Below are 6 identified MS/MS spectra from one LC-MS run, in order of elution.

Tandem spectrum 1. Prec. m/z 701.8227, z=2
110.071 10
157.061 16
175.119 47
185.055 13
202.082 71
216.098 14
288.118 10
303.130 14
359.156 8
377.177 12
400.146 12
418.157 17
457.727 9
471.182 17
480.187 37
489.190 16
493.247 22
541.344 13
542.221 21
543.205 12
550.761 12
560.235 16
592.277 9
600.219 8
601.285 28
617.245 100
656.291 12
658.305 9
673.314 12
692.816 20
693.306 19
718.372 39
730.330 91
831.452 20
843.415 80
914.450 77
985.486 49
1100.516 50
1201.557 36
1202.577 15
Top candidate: SNTDAALLHCSDR (strong)
Protein: Acetyl-coenzyme A synthetase (acsA, A1BAR9)
Peak assignments: 110.071 immonium H; 175.119 y1; 185.055 b2-NH3; 202.082 b2; 216.098 int NT; 288.118 int TDA; 303.130 b3; 359.156 int TDAA; 377.177 y3; 400.146 b4-H2O; 418.157 b4; 457.727 y8++; 471.182 b5-H2O; 480.187 y4; 489.190 b5; 493.247 y9++; 542.221 b6-H2O; 543.205 b6-NH3; 550.761 y10++; 560.235 b6; 592.277 y11-H2O++; 600.219 y5-NH3; 601.285 y11++; 617.245 y5; 656.291 b7-NH3; 658.305 y12++; 673.314 b7; 692.816 p-H2O++; 693.306 p-NH3++; 730.330 y6; 843.415 y7; 914.450 y8; 985.486 y9; 1100.516 y10; 1201.557 y11

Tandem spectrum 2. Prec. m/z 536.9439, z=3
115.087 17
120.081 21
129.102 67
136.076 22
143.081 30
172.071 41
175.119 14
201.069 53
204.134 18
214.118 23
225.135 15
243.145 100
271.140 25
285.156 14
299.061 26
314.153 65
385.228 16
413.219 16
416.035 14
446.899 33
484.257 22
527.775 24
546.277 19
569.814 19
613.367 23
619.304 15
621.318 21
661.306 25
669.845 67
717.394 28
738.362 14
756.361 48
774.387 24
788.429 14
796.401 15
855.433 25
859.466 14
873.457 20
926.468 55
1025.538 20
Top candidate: GGGVPCLVAVHQDATGK (strong)
Protein: Ketol-acid reductoisomerase (NADP(+)) (ilvC, A1B2W3)
Peak assignments: 129.102 y1-H2O; 172.071 b3; 204.134 y2; 214.118 int GGV; 243.145 a4; 271.140 b4; 314.153 int PCL; 413.219 int VPCL; 484.257 int PCLVA; 569.814 y11++; 619.304 y6; 621.318 y12++; 669.845 y13++; 756.361 y7; 855.433 y8; 926.468 y9; 1025.538 y10

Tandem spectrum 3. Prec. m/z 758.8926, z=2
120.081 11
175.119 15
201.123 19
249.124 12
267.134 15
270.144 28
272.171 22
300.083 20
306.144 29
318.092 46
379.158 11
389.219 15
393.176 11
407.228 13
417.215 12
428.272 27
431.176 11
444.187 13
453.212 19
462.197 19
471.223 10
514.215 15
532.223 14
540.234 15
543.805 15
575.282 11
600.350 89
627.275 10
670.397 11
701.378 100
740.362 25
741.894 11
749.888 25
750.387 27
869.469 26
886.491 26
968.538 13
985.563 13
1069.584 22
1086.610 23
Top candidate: DSDITVCILERPR (strong)
Protein: Fructose-1,6-bisphosphatase (Pden_1876, A1B377)
Peak assignments: 175.119 y1; 201.123 int TV; 272.171 y2; 300.083 b3-H2O; 318.092 b3; 417.215 int ITVC; 428.272 y3; 431.176 b4; 514.215 b5-H2O; 532.223 b5; 543.805 y9++; 600.350 y10++; 670.397 y5; 701.378 y12++; 749.888 p-H2O++; 750.387 p-H2O++ isotope; 869.469 y7-NH3; 886.491 y7; 968.538 y8-NH3; 985.563 y8; 1069.584 y9-NH3; 1086.610 y9

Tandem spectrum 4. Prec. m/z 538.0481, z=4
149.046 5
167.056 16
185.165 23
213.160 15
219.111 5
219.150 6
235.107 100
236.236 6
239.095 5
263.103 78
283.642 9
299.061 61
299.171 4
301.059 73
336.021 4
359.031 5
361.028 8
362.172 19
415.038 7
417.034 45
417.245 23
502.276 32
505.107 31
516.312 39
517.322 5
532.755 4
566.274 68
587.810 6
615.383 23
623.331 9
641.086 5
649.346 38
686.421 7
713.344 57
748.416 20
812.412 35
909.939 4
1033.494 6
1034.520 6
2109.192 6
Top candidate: VLADLAVHEPEAFAAVVAQAK (strong)
Modified residues: none; Molecular formula: C98H157N25O29; Precursor error: +2.5 ppm; Intensity explained: 16%; Protein: Large ribosomal subunit protein bL20 (rplT, A1B4C1)
Peak assignments: 185.165 a2; 213.160 b2; 417.245 y4; 516.312 y5; 587.810 b11++; 615.383 y6; 623.331 b12++; 686.421 y7

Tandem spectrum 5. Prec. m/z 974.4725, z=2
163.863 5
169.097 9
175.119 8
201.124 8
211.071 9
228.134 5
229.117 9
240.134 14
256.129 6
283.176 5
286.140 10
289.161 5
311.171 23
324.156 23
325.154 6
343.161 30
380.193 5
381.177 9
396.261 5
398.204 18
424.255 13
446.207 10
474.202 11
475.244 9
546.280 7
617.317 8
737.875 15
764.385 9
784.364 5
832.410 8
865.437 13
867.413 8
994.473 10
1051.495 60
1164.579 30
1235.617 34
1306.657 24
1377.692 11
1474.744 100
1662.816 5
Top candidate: DGLGMPAAAIGETFAAWNR (very strong)
Modified residues: none; Molecular formula: C86H130N24O26S; Precursor error: -0.2 ppm; Intensity explained: 81%; Protein: 6-phosphogluconate dehydrogenase, decarboxylating (Pden_2393, A1B4N7)
Peak assignments: 169.097 int PA; 175.119 y1; 228.134 int GLG; 240.134 int PAA; 286.140 b3; 289.161 y2; 311.171 int PAAA; 325.154 b4-H2O; 343.161 b4; 424.255 int PAAAI; 446.207 a5; 474.202 b5; 475.244 y3; 546.280 y4; 617.317 y5; 737.875 y14++; 764.385 y6; 784.364 b9; 865.437 y7; 994.473 y8; 1051.495 y9; 1164.579 y10; 1235.617 y11; 1306.657 y12; 1377.692 y13; 1474.744 y14; 1662.816 y16

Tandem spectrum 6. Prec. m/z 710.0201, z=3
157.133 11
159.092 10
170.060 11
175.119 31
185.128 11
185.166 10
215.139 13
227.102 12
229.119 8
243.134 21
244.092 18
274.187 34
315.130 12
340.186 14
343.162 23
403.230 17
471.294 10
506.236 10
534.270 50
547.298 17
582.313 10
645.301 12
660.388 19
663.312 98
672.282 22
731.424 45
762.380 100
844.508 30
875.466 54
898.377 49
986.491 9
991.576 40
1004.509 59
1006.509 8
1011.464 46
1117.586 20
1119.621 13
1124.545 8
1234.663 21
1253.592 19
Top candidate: VDQVDDPELLELVEMEVR (very strong)
Modified residues: none; Molecular formula: C91H150N22O34S; Precursor error: -1.0 ppm; Intensity explained: 73%; Protein: Elongation factor Tu (tuf1, A1B002)
Peak assignments: 175.119 y1; 215.139 int EL-CO; 227.102 int PE; 229.119 int VE; 243.134 int EL; 244.092 int DQ; 274.187 y2; 340.186 int PEL; 343.162 b3; 403.230 y3; 534.270 y4; 582.313 int PELLE; 645.301 y5-H2O; 663.312 y5; 672.282 b6; 762.380 y6; 875.466 y7; 898.377 b8; 986.491 y8-H2O; 1004.509 y8; 1011.464 b9; 1117.586 y9; 1124.545 b10; 1253.592 b11

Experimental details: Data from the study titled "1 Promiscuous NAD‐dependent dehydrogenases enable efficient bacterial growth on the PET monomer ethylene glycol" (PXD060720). Organism: Paracoccus denitrificans SD1. Recorded for this sample: material: cells. Digestion was done with trypsin. Fragment spectra were generated by HCD and measured on Orbitrap Exploris 480.